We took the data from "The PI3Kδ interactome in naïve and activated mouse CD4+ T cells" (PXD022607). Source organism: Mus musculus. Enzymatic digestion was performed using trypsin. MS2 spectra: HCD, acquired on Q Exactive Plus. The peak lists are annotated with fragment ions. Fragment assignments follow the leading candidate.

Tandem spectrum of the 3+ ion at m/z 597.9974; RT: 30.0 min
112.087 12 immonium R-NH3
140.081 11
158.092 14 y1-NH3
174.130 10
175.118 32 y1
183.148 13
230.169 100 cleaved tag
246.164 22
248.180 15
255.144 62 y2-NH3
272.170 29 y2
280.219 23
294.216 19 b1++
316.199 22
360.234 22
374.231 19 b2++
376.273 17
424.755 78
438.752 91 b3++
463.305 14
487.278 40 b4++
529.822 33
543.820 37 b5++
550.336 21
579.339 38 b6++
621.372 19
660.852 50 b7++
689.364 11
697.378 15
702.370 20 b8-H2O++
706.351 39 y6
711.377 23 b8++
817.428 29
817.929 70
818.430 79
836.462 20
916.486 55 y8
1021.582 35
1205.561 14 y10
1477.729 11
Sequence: (+229.16)-K(+229.16)C(+57.02)EPIAM(+31.99)TVPR [0.90]
Modified residues: a TMT 6/10/11-plex tag on the N-terminus, a TMT 6/10/11-plex tag on K1, carbamidomethylation on C2 and dioxidation on M7; Calculated monoisotopic mass: 1790.9789 Da; Explained intensity: 54%; From protein: Coronin-1A (Coro1a, O89053); Taxon: Mus musculus; Measured neutral mass: 1790.970 Da